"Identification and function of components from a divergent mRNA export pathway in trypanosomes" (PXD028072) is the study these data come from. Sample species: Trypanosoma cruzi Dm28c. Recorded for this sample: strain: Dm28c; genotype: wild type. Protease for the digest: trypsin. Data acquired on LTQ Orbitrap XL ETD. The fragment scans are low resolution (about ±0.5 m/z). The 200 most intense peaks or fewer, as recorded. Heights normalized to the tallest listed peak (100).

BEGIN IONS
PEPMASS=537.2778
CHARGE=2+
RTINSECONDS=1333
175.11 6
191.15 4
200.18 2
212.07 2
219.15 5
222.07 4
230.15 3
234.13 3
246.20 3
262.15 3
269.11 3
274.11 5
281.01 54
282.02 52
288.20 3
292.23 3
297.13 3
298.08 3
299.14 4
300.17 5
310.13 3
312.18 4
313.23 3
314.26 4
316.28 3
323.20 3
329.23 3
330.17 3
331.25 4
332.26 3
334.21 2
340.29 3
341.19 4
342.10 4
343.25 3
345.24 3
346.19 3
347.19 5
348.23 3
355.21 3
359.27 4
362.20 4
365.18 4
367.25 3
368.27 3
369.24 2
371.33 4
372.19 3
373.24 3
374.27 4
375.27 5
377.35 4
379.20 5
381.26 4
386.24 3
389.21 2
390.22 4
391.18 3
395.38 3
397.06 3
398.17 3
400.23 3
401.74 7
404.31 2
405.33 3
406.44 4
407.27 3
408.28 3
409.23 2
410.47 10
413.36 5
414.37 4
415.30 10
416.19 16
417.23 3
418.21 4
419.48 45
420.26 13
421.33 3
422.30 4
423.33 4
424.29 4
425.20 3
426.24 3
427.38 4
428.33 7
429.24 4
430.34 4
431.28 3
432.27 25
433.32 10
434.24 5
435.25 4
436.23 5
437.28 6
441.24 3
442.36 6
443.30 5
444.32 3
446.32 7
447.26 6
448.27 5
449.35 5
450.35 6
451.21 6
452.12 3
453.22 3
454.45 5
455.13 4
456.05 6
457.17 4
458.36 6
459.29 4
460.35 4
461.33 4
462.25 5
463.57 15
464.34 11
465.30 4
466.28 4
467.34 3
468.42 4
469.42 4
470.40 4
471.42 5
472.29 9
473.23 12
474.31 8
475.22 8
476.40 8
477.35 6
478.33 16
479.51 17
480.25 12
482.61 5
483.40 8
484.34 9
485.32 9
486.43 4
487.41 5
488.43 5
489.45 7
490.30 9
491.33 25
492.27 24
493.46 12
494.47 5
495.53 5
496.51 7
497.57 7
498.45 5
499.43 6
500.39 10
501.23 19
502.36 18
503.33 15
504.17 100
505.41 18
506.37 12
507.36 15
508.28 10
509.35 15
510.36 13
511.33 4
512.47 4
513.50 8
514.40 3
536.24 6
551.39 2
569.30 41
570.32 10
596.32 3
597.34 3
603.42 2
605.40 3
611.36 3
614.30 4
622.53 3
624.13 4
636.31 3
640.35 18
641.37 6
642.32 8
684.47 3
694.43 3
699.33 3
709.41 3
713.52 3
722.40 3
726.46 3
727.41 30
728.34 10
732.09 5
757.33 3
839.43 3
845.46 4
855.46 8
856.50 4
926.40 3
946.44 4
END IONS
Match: FAQSAHGTVR
How sure: 99%
Elemental formula: C46H72N16O14
Monoisotopic mass: 1072.5414 Da
Bond coverage: 7 of 9
Precursor neutral mass: 1072.541 Da
Order taken from the database: F1-A2, T8-V9
Explained peaks: y1 +R = 175.11, y3 +TV = 375.27, y4 +G = 432.27, y5 +H = 569.30, y6 +A = 640.35, y7 +S = 727.41, y8 +Q = 855.46, b2 +FA = 219.15, b3 +Q = 347.19, b6 +SAH = 642.32, b7 +G = 699.33, y8-H2O++ = 419.48, b3-NH3 = 330.17, b4-H2O = 416.19, a2 = 191.15, y4 isotope = 433.32, y5 isotope = 570.32, y6 isotope = 641.37, y7 isotope = 728.34, y8 isotope = 856.50